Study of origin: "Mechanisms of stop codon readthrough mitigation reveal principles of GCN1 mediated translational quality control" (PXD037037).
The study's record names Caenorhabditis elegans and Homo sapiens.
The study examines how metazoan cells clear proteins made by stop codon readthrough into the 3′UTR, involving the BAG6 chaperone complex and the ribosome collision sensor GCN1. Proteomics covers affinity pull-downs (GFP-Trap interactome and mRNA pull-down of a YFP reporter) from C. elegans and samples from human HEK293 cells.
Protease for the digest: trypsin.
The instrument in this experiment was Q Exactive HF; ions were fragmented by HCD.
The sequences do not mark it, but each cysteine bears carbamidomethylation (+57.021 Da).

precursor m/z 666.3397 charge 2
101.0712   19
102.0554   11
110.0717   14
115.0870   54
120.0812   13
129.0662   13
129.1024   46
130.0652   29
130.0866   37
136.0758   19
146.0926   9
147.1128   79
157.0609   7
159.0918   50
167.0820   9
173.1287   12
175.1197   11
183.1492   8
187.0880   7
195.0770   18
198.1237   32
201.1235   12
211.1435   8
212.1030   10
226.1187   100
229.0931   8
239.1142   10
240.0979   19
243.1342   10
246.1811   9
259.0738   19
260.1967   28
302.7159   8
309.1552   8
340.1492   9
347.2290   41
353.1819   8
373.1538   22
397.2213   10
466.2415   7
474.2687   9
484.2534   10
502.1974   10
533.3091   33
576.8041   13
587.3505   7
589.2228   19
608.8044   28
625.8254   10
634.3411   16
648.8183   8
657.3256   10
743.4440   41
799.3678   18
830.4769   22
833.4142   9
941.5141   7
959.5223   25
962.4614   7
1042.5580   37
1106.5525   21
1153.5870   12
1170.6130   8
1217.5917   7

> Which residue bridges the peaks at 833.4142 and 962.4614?
The match is glutamate (E): gap 129.0472, residue mass 129.0426.

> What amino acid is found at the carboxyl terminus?
Lysine, written K.

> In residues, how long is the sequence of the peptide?
The peptide is 11 residues long.

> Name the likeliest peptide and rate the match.
QQLEDMLNNVK (90%)

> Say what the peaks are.
a_1 101.0712, immonium E 102.0554, y_1-H2O 129.1024, y_1-NH3 130.0866, y_1 147.1128, b_2-H2O 239.1142, b_2-NH3 240.0979, y_2 246.1811, b_3-NH3 353.1819, y_4 474.2687, y_5 587.3505, precursor-H2O++ 657.3256, y_7 833.4142, y_8 962.4614
Probably mixed in: PQM(+15.99)ESPLWSIK (2+), giving b_2 226.1187, y_2 260.1967, y_3 347.2290, b_3 373.1538, b_4 502.1974, y_4 533.3091, y_6 743.4440, b_7 799.3678, y_7 830.4769, y_8 959.5223, y_9 1106.5525